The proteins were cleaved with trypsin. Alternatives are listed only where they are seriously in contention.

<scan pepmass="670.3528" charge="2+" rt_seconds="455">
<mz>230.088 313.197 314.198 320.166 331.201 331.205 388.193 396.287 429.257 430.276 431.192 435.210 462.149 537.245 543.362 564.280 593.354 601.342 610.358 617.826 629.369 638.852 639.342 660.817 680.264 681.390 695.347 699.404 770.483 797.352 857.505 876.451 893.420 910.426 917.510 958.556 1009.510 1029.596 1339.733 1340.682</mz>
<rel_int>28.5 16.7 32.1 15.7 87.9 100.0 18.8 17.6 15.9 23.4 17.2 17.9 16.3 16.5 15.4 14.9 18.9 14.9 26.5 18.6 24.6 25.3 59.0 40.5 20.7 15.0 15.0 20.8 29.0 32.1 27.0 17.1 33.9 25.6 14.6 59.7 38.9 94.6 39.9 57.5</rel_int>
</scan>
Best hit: YM(+15.99)ATSQVLVPSK (prob. 99%)
Modifications: oxidation on M2 | Formula: C59H98N14O19S | Precursor mass error: +4.3 ppm | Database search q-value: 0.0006
Fragment ions:
  1029.60 y10
  331.20 y3
  958.56 y9
  1009.51 b9
  893.42 b8-NH3
  797.35 b7
  770.48 y7
  857.51 y8
  910.43 b8
  680.26 b6-H2O
  313.20 y6-NH3++
  429.26 y8++